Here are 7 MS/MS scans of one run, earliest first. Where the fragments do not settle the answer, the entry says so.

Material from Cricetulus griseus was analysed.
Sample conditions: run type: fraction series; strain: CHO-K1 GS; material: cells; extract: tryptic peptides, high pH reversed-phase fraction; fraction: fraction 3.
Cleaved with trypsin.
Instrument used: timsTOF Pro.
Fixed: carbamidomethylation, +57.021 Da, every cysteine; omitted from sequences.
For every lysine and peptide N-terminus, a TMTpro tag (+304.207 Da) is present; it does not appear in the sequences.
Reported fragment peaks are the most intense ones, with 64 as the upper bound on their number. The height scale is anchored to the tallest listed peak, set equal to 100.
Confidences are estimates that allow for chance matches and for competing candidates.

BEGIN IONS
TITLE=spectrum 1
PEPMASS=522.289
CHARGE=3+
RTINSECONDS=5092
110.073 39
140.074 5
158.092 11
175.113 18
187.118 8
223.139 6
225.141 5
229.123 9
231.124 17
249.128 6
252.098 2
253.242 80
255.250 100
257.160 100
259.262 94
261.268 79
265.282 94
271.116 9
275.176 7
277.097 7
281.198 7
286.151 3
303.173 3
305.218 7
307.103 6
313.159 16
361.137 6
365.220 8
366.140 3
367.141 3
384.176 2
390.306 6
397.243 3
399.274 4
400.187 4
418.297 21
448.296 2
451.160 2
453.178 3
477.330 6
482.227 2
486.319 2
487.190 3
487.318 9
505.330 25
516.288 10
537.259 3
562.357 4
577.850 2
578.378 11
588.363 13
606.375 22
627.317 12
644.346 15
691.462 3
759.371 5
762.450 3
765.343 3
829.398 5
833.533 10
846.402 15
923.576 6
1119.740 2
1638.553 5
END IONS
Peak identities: 158.09 [y1-NH3] | 286.15 [y2-NH3] | 303.17 [y2] | 390.31 [a1] | 418.30 [b1] | 477.33 [a2] | 487.32 [b2-H2O] | 505.33 [b2] | 516.29 [y4] | 578.38 [a3] | 588.36 [b3-H2O] | 606.38 [b3] | 627.32 [y5-NH3] | 644.35 [y5] | 759.37 [y6] | 846.40 [y7]
Top hit: LSTLSDQVNQR
Certainty: 0.99

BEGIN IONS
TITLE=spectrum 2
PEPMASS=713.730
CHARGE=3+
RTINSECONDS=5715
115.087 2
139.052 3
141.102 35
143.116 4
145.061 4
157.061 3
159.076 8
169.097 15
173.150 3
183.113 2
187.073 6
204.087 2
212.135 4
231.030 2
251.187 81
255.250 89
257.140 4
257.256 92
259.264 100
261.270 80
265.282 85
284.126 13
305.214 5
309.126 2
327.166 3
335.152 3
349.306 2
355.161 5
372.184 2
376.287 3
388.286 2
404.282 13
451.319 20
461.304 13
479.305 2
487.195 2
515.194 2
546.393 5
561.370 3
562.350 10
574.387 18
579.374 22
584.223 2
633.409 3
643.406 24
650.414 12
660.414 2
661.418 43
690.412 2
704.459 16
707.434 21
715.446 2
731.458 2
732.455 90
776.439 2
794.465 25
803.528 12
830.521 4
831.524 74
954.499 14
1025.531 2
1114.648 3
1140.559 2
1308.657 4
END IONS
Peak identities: 284.13 [int(PAD)] | 305.21 [cleaved tag] | 355.16 [int(PADA)] | 376.29 [a1] | 404.28 [b1] | 451.32 [y1] | 461.30 [b2] | 515.19 [int(PADAC)] | 546.39 [a3] | 561.37 [y2-H2O] | 562.35 [y2-NH3] | 574.39 [b3] | 579.37 [y2] | 643.41 [b4-H2O] | 650.41 [y3] | 661.42 [b4] | 690.41 [y4-NH3] | 704.46 [a5] | 707.43 [y4] | 732.46 [b5] | 794.47 [y5] | 803.53 [a6] | 831.52 [b6] | 954.50 [y6] | 1025.53 [y7] | 1114.65 [b9] | 1140.56 [y8] | 1308.66 [y10]
Top hit: VGLSAVPADACSGAQK
Certainty: 0.99

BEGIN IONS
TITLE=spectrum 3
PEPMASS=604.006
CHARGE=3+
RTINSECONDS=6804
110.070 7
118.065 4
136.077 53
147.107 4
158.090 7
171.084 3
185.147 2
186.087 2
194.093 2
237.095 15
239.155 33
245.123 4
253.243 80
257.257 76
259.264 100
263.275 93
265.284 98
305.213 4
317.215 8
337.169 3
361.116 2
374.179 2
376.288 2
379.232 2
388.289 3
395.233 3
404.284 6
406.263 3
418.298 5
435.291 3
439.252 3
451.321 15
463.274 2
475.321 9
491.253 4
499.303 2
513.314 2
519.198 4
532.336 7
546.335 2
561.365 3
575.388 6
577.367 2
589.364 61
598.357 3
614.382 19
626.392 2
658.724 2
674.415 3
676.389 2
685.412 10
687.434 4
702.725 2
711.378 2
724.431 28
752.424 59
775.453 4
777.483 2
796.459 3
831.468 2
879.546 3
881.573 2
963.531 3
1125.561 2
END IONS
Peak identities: 136.08 [imm(Y)] | 186.09 [int(AGG)] | 305.21 [cleaved tag] | 376.29 [a1] | 404.28 [b1] | 451.32 [y1] | 475.32 [b2] | 532.34 [b3] | 561.37 [a4] | 589.36 [b4] | 614.38 [y2] | 685.41 [y3] | 724.43 [a5] | 752.42 [b5] | 796.46 [y4-H2O] | 831.47 [b6-H2O]
Top hit: VAGGYPFEAYK
Certainty: 0.99

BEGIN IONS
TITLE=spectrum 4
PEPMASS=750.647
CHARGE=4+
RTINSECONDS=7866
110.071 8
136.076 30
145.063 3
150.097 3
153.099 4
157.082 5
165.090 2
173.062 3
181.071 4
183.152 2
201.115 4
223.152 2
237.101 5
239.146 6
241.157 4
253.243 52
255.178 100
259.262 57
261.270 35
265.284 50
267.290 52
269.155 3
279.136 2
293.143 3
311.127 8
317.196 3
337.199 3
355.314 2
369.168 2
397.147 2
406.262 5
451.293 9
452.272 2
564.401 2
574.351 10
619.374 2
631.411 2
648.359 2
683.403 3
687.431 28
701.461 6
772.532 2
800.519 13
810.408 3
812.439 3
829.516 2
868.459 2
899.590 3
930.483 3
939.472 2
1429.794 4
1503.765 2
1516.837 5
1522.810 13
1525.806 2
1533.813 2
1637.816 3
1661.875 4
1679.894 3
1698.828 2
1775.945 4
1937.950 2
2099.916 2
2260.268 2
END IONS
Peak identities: 110.07 [imm(H)] | 136.08 [imm(Y)] | 406.26 [b1] | 564.40 [y2] | 574.35 [b3] | 687.43 [b4] | 701.46 [y3] | 800.52 [b5] | 810.41 [y12-H2O^2] | 829.52 [y4] | 899.59 [b6] | 1522.81 [y11] | 1637.82 [y12] | 1937.95 [y15]
Top hit: TPALIVYGDQDPMGSSSFQHLK
Certainty: 0.99

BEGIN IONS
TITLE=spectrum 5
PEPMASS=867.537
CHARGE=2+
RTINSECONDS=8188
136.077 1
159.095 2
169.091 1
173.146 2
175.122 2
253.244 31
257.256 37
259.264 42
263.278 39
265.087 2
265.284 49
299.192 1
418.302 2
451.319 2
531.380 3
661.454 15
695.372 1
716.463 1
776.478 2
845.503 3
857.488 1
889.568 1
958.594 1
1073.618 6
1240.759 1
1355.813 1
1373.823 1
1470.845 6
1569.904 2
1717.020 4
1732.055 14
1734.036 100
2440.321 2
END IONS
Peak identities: 418.30 [b1] | 451.32 [y1] | 531.38 [b2] | 661.45 [y3] | 716.46 [b4] | 776.48 [y4] | 845.50 [b5] | 889.57 [y5] | 958.59 [b6] | 1073.62 [b7]
Top hit: LLGQELDPLK
Certainty: 0.90

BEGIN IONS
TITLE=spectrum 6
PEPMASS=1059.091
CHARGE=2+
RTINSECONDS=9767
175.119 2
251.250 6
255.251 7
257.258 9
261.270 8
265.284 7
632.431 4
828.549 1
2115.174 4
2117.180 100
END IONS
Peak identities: 175.12 [y1] | 632.43 [b3] | 828.55 [b5] | 2117.18 [precursor]
Top hit: TLLPVPSFEDISIPER
Certainty: 0.60
Could also be: another sequence or form 0.40

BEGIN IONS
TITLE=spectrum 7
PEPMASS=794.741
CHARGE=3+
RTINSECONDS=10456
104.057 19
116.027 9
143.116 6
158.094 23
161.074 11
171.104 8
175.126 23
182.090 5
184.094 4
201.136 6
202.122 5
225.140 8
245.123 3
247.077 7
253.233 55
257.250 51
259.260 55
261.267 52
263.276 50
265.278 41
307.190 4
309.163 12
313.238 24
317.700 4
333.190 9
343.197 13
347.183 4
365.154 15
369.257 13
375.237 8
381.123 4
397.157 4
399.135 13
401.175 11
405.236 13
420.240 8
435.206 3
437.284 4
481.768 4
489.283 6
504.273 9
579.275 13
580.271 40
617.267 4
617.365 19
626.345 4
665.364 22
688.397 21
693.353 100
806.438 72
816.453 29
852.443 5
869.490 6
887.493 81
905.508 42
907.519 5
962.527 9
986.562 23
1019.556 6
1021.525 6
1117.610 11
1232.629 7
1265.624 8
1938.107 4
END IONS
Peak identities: 158.09 [y1-NH3] | 245.12 [y2-NH3] | 375.24 [y3] | 420.24 [b1] | 504.27 [y4] | 580.27 [b2] | 617.37 [y5] | 665.36 [a3] | 688.40 [y6] | 693.35 [b3] | 806.44 [b4] | 816.45 [y7] | 869.49 [y8-H2O] | 887.49 [y8] | 905.51 [b5] | 962.53 [b6] | 986.56 [y9] | 1019.56 [b7] | 1117.61 [y10] | 1232.63 [y11] | 1265.62 [b9]
Top hit: DCIIVGGMDMVAQALELSR
Certainty: 0.99